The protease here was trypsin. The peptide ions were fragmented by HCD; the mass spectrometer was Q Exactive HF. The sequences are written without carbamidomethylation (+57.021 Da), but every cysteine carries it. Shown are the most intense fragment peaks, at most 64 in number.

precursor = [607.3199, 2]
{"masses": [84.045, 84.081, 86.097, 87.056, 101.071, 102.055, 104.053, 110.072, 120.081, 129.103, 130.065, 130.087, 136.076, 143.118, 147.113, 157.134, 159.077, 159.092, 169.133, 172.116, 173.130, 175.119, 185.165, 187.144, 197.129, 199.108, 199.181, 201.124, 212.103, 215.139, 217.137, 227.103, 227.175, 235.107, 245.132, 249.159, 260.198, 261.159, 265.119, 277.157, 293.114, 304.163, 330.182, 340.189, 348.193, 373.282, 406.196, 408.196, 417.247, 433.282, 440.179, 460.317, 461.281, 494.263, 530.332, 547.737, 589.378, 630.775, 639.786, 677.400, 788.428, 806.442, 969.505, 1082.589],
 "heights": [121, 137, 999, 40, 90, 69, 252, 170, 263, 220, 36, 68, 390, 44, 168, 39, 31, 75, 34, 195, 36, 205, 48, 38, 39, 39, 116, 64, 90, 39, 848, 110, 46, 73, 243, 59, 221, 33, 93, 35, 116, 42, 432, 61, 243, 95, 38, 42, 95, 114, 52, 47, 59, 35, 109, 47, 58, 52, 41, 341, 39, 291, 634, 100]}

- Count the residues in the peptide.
  9 amino acid residues.

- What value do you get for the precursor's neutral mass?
  Result 1212.625 Da; calc: (m/z − 1.00728) × 2.

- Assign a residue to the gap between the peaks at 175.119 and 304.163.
  The difference is 129.044, which corresponds to glutamate (E), residue mass 129.043.

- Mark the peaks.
  175.119 y1, 304.163 y2, 417.247 y3, 530.332 y4, 677.400 y5, 806.442 y6, 969.505 y7, 1082.589 y8, 245.132 b2, 408.196 b3, 788.428 y6-H2O, 217.137 a2, 199.181 IL-CO internal, 227.175 IL internal, 249.159 LY-CO internal, 261.159 FI internal, 265.119 YE-CO internal, 277.157 LY internal, 293.114 YE internal, 406.196 LYE internal, 440.179 YEF internal, 84.045 imm E-H2O, 86.097 imm L/I, 102.055 imm E, 104.053 imm M, 120.081 imm F, 136.076 imm Y

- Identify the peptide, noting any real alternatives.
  {"MLYEFILER": "99%"}

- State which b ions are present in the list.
  b2 and b3.

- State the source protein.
  Interferon-related developmental regulator 1 (IFRD1, O00458), residues 114 to 122.

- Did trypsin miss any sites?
  No site was missed.

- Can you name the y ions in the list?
  y1, y2, y3, y4, y5, y6, y7 and y8.